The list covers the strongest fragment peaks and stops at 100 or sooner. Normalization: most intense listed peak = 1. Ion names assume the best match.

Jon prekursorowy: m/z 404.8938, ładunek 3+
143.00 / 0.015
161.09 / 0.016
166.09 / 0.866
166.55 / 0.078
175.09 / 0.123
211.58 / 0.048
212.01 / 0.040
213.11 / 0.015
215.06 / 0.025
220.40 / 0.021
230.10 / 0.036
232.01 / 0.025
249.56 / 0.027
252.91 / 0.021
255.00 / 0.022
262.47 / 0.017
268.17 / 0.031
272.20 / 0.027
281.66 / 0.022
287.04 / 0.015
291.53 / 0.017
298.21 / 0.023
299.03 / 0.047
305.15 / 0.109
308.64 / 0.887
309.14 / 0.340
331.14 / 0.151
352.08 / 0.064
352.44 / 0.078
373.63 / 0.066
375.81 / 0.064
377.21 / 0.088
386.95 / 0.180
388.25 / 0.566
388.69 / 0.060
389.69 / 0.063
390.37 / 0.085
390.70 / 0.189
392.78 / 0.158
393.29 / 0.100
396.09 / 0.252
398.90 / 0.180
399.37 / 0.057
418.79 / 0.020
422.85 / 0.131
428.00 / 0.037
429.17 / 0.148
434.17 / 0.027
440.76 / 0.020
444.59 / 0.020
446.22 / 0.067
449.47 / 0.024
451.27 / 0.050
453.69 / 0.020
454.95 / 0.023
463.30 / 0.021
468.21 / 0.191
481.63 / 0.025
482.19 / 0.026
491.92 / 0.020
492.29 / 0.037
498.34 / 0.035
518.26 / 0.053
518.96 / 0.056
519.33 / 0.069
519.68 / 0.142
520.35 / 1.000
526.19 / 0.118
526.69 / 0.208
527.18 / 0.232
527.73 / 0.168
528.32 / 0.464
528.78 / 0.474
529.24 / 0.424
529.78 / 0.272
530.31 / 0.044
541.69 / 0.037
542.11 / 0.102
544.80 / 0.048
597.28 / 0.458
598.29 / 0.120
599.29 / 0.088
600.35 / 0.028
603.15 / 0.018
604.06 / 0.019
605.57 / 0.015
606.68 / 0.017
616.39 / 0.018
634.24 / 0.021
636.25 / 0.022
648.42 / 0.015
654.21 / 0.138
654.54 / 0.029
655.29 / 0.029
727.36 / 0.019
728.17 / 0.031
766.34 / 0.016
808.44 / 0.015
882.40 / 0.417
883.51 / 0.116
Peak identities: y1 +R (175.09) | y2 +R (331.14) | y2 2+ (166.09) | y3 +D (446.22) | y5 2+ +GI (308.64) | b1 +[+304.2071]-Y (468.21) | b2 +E (597.28) | b3 +G (654.21) | b5 +ID (882.40) | b6 2+ +R (519.68) | y3-NH3 (429.17) | b3-H2O (636.25) | precursor-H2O 3+ (398.90) | b2 isotope (598.29) | b5 isotope (883.51)
Possible sequences: {"[+304.2071]-YEGIDRR": "99%"}
Modified residues: a TMTpro tag on the N-terminus | Formula: C46[13C]7H86N14[15N]2O16 | Calculated monoisotopic mass: 1211.6583 Da | Error: +1.0 ppm | Share of listed intensity explained: 34% | Backbone bonds with an ion: 6 of 6 | Protein match: tRNA (guanine-N(1)-)-methyltransferase (trmD, A0A291QH08) | Precursor neutral mass: 1211.660 Da

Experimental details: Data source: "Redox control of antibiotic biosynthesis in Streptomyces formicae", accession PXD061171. Sample from Streptomyces formicae. Conditions of this sample: material: whole-cell biomass; medium: SFM agar; time: 5 days growth. Cleaved with trypsin. Instrument and fragmentation method: Orbitrap Eclipse, CID. Fragment tolerance: 0.5 m/z.